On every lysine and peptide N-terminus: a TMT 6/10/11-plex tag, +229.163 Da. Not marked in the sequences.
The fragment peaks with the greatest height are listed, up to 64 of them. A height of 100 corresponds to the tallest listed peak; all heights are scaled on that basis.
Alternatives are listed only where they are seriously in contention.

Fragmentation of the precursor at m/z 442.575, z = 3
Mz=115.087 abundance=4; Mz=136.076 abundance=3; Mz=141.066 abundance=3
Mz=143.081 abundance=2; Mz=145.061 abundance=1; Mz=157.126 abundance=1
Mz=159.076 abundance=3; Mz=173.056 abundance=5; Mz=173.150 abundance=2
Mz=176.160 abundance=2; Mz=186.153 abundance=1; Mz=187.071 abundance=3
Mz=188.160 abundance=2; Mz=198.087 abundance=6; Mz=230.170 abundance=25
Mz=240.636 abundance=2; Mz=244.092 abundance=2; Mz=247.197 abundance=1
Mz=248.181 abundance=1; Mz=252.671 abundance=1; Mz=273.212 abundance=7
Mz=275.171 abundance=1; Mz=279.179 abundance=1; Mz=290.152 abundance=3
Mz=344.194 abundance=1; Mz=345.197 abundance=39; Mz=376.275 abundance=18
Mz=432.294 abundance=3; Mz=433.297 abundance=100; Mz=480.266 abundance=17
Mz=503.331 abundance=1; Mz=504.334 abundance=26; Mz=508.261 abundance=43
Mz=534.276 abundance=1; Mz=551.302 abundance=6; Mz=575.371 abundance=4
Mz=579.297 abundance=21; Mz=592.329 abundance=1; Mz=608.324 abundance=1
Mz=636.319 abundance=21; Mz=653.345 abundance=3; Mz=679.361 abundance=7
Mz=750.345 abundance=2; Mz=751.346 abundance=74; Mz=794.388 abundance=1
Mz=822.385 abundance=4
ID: DYAGDAAGK (0.99)
Molecular formula: C52[13C]8H94N12[15N]2O19
Theoretical neutral mass: 1324.7029 Da
Species: Pisum sativum
Precursor neutral mass: 1324.703 Da
Residues whose order the peaks leave open: none
Fragment matches: 376.275 y1 | 433.297 y2 | 504.334 y3 | 252.671 y3^2 | 575.371 y4 | 345.197 b1 | 508.261 b2 | 579.297 b3 | 636.319 b4 | 751.346 b5 | 822.385 b6 | 480.266 a2 | 551.302 a3 | 608.324 a4 | 794.388 a6 | 115.087 internal AA-CO | 143.081 internal AA | 145.061 internal GD-CO | 159.076 internal DA-CO | 173.056 internal GD | 187.071 internal DA | 244.092 internal AGD | 136.076 imm(Y) | 230.170 tag ion

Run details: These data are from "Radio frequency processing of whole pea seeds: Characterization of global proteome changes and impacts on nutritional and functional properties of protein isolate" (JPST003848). Sample organism: Lathyrus oleraceus subsp. oleraceus. The sample: material: seed protein isolate. Proteolysis: trypsin. Instrument used: Q Exactive. Fragmentation used: HCD.